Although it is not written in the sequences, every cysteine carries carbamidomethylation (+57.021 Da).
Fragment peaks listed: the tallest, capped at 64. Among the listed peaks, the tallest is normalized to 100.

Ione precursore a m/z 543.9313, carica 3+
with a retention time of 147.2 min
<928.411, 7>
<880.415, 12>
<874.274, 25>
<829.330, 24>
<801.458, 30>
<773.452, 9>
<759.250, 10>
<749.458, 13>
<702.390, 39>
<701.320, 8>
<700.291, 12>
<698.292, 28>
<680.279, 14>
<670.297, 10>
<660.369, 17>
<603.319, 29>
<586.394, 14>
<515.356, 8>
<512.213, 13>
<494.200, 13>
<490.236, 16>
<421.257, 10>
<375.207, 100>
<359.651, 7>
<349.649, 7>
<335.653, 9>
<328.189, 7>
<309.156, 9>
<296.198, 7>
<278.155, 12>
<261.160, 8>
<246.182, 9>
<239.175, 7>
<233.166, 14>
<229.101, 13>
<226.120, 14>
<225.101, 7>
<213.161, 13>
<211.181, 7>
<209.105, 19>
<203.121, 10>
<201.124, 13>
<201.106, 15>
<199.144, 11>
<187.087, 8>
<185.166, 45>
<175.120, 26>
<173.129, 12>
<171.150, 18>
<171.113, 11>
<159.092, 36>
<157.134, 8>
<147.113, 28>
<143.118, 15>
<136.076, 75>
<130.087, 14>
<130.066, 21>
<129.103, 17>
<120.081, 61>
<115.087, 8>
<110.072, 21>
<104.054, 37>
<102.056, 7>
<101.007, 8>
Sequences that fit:
* AHSDTWMVVLDPMK - 99%
Molecular formula: C72H112N18O21S2
Theoretical neutral mass: 1628.7691 Da
Precursor error: +1.8 ppm
Intensity explained: 56%
Source protein: Sialate O-acetylesterase (SIAE, Q9HAT2)
What each peak is:
104.054 Imm-M
110.072 Imm-H
129.103 y1-H2O
130.087 y1-NH3
147.113 y1
159.092 Imm-W
171.150 internal VV-CO
185.166 internal VL-CO
199.144 internal VV
201.106 internal PM-CO
209.105 b2
213.161 internal VL
225.101 internal HS
229.101 internal PM
278.155 y2
328.189 internal VLD
349.649 b6++
375.207 y3
490.236 y4
494.200 b5-H2O
512.213 b5
603.319 y5
670.297 a6
680.279 b6-H2O
698.292 b6
702.390 y6
801.458 y7
829.330 b7
928.411 b8

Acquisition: The sample comes from Homo sapiens. Recorded for this sample: method: Q Exactive, LC-MS/MS. The digesting enzyme was trypsin. Fragmentation was done with HCD.